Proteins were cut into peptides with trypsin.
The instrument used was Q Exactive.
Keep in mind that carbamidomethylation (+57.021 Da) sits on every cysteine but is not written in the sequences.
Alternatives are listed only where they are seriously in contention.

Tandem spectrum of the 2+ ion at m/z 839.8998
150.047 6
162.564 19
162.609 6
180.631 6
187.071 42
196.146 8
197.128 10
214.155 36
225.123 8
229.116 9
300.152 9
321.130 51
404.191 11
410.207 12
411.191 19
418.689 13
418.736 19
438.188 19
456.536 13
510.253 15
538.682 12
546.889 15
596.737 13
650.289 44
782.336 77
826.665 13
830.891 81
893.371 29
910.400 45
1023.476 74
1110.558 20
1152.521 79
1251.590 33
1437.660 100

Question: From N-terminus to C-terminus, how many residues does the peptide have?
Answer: It contains 14 residues.

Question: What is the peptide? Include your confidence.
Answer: {"QLGEVELQCALCMK": "confident, 99%"}

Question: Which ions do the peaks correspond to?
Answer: 1437.660 y12, 830.891 p-H2O^2+, 1152.521 y9, 782.336 y6, 1023.476 y8, 910.400 y7, 187.071 int GE, 214.155 a2, 1251.590 y10, 893.371 y7-NH3, 438.188 y3, 411.191 b4-NH3, 510.253 b5-NH3, 410.207 b4-H2O, 229.116 int EV, 225.123 b2-NH3

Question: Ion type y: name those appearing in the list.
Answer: y3, y6, y7, y8, y9, y10 and y12.